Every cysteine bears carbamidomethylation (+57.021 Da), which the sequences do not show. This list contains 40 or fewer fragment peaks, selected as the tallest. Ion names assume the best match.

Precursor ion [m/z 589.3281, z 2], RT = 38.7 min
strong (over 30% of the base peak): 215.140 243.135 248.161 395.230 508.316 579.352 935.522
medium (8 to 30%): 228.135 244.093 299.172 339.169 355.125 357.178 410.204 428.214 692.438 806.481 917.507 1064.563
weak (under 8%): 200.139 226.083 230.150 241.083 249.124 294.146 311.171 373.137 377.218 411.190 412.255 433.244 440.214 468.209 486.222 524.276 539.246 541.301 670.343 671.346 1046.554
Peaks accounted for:
215.140,a(2)
579.352,y(5)
243.135,b(2)
395.230,y(3)
935.522,y(8)
248.161,y(2)
508.316,y(4)
1064.563,y(9)
806.481,y(7)
692.438,y(6)
428.214,int. ENIA
299.172,int. NIA
244.093,int. EN
357.178,int. ENI
339.169,int. ENI-H2O
355.125,int. EEN-H2O
917.507,y(8)-H2O
228.135,int. NI
373.137,int. EEN
230.150,y(2)-H2O
200.139,int. NI-CO
524.276,y(9)-NH3^2
377.218,y(3)-H2O
412.255,int. NIAL
486.222,b(4)
226.083,int. EN-H2O
1046.554,y(9)-H2O
468.209,b(4)-H2O
249.124,int. FT
670.343,b(6)
433.244,int. ALFT
Proposed peptide: LEENIALFTK (99%)
Modified residues: none
Explained intensity: 91%
Bonds covered: 8 of 9
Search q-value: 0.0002
Taxon: Galleria mellonella
Residues the ladder does not order: T9-K10

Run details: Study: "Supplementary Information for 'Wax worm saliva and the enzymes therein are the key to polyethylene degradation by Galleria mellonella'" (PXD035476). The material is from Galleria mellonella. Sample conditions: material: saliva; time: larva; medium: beeswax. Digestion enzyme: trypsin. These spectra were measured on Q Exactive HF.